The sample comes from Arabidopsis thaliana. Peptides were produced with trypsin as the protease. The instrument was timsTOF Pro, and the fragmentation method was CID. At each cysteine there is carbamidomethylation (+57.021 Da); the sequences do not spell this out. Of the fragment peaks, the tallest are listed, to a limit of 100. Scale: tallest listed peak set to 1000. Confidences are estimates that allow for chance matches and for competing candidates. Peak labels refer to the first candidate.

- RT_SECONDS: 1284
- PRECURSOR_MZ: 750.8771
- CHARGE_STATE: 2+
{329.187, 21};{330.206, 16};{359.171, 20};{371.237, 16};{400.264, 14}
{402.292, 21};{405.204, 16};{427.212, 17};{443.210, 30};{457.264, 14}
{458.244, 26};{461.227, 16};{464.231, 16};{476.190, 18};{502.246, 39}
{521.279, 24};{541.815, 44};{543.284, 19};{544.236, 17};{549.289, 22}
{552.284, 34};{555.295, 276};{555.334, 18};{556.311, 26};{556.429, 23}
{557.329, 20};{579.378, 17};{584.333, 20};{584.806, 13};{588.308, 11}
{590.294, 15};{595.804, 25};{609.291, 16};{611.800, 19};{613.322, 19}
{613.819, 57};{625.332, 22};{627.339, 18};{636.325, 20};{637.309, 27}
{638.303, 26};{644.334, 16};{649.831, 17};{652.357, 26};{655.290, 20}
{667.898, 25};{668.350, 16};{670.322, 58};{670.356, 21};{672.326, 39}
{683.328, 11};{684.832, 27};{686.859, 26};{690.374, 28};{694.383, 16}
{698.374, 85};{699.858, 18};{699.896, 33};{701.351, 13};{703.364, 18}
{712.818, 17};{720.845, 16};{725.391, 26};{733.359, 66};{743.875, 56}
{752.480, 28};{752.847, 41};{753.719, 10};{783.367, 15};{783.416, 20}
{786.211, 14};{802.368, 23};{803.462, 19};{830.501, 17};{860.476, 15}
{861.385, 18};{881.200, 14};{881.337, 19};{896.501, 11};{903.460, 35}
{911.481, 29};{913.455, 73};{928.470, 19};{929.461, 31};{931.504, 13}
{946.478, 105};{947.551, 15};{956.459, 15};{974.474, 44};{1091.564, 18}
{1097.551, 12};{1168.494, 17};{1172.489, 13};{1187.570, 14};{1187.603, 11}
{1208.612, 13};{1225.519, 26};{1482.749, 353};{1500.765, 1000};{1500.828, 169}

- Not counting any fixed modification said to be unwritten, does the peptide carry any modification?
  No, nothing to report.

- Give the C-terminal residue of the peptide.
  Arginine (R).

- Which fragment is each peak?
  443.210 → b4-H2O
458.244 → y4
461.227 → b4
549.289 → y10++
555.295 → y5
613.322 → y11++
670.322 → y6
686.859 → y12++
783.416 → y7
928.470 → b8-H2O
929.461 → b8-NH3
946.478 → b8
1097.551 → y10
1208.612 → y11-NH3
1500.765 → parent

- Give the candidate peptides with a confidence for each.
  1. QFQGKELDPEPGR (0.99)

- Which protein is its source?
  DNA-directed RNA polymerase II subunit RPB1 (NRPB1, P18616), residues 715 to 727 (not unique: other genes encoding it, 1).

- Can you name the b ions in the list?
  b4 and b8.

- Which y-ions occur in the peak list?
  y4, y5, y6, y7, y10, y11 and y12.

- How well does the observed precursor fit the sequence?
  theoretical_mz=750.8757; error=+1.9 ppm.